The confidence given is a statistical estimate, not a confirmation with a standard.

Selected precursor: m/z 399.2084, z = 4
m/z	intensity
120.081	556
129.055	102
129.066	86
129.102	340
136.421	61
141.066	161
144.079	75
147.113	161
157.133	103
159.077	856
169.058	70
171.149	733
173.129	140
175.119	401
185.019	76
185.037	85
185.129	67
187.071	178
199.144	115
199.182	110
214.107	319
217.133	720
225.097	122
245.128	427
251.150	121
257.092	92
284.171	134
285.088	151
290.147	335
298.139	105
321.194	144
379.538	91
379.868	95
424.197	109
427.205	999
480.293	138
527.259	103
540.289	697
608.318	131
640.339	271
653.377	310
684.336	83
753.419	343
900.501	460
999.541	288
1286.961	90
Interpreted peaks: y1 175.119 | y2 290.147 | y3 427.205 | y3(2+) 214.107 | y4 540.289 | y5 653.377 | y9 999.541 | y10(3+) 379.538 | b2 187.071 | b2-H2O 169.058 | a2 159.077 | internal GA 129.066 | internal AL-CO 157.133 | internal AL 185.129 | internal SH 225.097 | internal LH 251.150 | immonium F 120.081 | y10(3+) M+1 379.868
Candidate: DALASHGAAFLLHDR
Reliability: 99%
Not ruled out: none close
Modified residues: none | Chemical formula: C70H108N22O21 | Calculated mass: 1592.8059 Da | Bond coverage: 8 of 14 | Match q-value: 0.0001 | Measured neutral mass: 1592.804 Da

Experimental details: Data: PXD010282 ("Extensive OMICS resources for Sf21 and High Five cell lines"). The study's record names Spodoptera frugiperda and Trichoplusia ni. The sample: strain: High Five; material: cells; extract: tryptic peptides, high pH reversed-phase prefractionated; method: MaxQuant Andromeda peak list, HCD FTMS. Enzymatic digestion was performed using trypsin. Charge deconvolution was applied to those fragments whose charge was readable.